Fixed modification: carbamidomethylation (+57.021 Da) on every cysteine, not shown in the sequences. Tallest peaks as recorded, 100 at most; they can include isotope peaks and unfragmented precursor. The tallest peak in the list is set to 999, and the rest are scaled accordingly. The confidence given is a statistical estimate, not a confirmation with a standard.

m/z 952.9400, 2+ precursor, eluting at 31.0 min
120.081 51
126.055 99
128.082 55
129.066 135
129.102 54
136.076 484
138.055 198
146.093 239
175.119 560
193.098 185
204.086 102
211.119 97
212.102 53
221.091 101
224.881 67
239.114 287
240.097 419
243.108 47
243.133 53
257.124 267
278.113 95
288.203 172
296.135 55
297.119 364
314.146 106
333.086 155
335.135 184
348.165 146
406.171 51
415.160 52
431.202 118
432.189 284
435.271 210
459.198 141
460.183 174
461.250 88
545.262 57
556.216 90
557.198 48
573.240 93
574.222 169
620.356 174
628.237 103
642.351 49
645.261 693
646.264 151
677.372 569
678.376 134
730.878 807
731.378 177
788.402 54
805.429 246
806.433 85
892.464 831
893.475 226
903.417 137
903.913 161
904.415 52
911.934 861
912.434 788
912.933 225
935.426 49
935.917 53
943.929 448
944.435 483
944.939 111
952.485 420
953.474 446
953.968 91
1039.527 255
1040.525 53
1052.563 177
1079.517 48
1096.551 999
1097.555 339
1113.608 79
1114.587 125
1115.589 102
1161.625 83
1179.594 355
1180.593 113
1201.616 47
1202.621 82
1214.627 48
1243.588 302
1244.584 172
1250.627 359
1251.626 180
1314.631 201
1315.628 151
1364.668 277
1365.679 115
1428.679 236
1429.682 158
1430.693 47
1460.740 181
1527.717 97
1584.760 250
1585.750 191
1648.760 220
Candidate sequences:
1) QQGYNAM(+15.99)GFSQGGQFLR [0.99]
Formula: C82H121N25O26S
Share of listed intensity explained: 63%
Bonds covered: 14 of 16
Protein match: Palmitoyl-protein thioesterase 1 (PPT1, P50897)
Measured neutral mass: 1903.865 Da
Stretches of unproven order: G13-Q14
Ions assigned:
mz,ion
120.081,imm(F)
136.076,imm(Y)
175.119,y1
193.098,internal-GY-CO
221.091,internal-GY
239.114,b2-H2O
240.097,b2-NH3
243.108,internal-QGG
257.124,b2
278.113,internal-YN
288.203,y2
296.135,b3-H2O
297.119,b3-NH3
314.146,b3
335.135,internal-GYN
406.171,internal-GYNA
435.271,y3
459.198,b4-H2O
460.183,b4-NH3
573.240,b5-H2O
574.222,b5-NH3
620.356,y5
645.261,b6-NH3
646.264,b6-NH3 isotope
677.372,y6
678.376,y6 isotope
788.402,y7-NH3
805.429,y7
806.433,y7 isotope
892.464,y8
893.475,y8 isotope
943.929,precursor-H2O++
944.435,precursor-H2O++ isotope
944.939,precursor-H2O++ 2nd isotope
1039.527,y9
1040.525,y9 isotope
1079.517,y10-NH3
1096.551,y10
1097.555,y10 isotope
1179.594,y11-CH4SO
1180.593,y11-CH4SO isotope
1243.588,y11
1244.584,y11 isotope
1250.627,y12-CH4SO
1251.626,y12-CH4SO isotope
1314.631,y12
1315.628,y12 isotope
1364.668,y13-CH4SO
1365.679,y13-CH4SO isotope
1428.679,y13
1429.682,y13 isotope
1430.693,y13 2nd isotope
1584.760,y15-CH4SO
1648.760,y15

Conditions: Species sampled: Homo sapiens. Fragmented using HCD.